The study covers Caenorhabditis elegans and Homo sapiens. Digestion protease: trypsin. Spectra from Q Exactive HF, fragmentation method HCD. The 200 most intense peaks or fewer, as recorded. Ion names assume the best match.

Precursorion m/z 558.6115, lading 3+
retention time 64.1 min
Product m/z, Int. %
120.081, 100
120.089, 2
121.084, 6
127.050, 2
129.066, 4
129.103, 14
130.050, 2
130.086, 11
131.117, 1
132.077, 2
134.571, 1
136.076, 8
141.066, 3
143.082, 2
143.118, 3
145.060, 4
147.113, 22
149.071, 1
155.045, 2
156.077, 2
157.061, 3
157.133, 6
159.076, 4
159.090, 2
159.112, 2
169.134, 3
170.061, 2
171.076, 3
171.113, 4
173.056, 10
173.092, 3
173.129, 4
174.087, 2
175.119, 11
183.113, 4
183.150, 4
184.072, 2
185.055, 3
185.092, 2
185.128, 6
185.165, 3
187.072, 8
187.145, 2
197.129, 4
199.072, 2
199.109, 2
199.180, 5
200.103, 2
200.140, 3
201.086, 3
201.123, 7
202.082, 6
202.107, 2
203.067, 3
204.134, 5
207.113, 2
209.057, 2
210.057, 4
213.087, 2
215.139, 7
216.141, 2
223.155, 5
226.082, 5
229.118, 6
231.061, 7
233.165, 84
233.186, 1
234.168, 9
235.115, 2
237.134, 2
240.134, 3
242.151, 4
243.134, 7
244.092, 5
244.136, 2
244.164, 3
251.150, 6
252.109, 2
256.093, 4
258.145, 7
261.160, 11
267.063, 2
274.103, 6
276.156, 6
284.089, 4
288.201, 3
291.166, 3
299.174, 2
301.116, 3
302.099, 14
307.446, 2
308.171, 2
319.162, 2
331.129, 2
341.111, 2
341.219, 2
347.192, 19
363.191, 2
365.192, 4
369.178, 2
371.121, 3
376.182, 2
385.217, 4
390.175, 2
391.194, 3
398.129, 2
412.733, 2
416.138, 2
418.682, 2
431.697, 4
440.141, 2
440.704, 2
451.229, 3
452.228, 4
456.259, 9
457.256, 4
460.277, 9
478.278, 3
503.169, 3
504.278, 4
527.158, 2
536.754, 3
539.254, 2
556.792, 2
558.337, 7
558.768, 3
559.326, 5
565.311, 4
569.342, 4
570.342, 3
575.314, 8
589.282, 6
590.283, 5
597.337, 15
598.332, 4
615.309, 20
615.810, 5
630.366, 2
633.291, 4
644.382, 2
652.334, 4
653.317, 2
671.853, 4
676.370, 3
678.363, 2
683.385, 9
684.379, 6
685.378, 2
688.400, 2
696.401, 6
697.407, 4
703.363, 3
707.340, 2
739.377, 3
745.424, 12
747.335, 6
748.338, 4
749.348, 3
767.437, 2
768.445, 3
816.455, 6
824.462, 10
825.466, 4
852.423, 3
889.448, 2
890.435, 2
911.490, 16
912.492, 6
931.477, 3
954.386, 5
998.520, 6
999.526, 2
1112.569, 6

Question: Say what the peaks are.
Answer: 147.11 (y(1)), 276.16 (y(2)), 347.19 (y(3)), 460.28 (y(4)), 597.34 (y(5)), 299.17 (y(5)(2+)), 696.40 (y(6)), 767.44 (y(7)), 824.46 (y(8)), 412.73 (y(8)(2+)), 911.49 (y(9)), 998.52 (y(10)), 1112.57 (y(11)), 556.79 (y(11)(2+)), 707.34 (y(14)(2+)), 261.16 (b(2)), 376.18 (b(3)), 129.10 (y(1)-H2O), 130.09 (y(1)-NH3), 258.15 (y(2)-H2O), 233.17 (a(2)), 127.05 (SG-H2O internal), 129.07 (GA internal), 143.12 (AV-CO internal), 145.06 (SG internal), 157.13 (IA-CO internal), 159.08 (GE-CO internal), 171.11 (AV internal), 173.06 (DG internal), 173.09 (AE-CO internal), 174.09 (NS-CO internal), 184.07 (NS-H2O internal), 185.13 (IA internal), 187.07 (GE internal), 201.09 (AE internal), 201.12 (ID-CO internal), 202.08 (NS internal), 223.16 (HI-CO internal), 226.08 (EN-H2O internal), 229.12 (ID internal), 237.13 (VH internal), 244.09 (EN internal), 251.15 (HI internal), 284.09 (DGE-H2O internal), 301.12 (GEN internal), 302.10 (DGE internal), 308.17 (AVH internal), 365.19 (GAVH internal), 451.23 (HIAE internal), 120.08 (imm. F), 121.08 (imm. F isotope), 234.17 (a(2) isotope), 697.41 (y(6) isotope), 825.47 (y(8) isotope), 912.49 (y(9) isotope), 999.53 (y(10) isotope)

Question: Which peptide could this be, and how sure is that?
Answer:
1) FIDGENSSGAVHIAEK: firm
Probable co-eluting peptide: RLDAINLENNETNR (3+), giving 175.12 (y(1)), 385.22 (b(3)), 456.26 (b(4)), 569.34 (b(5)), 633.29 (y(5)), 683.39 (b(6)), 747.34 (y(6))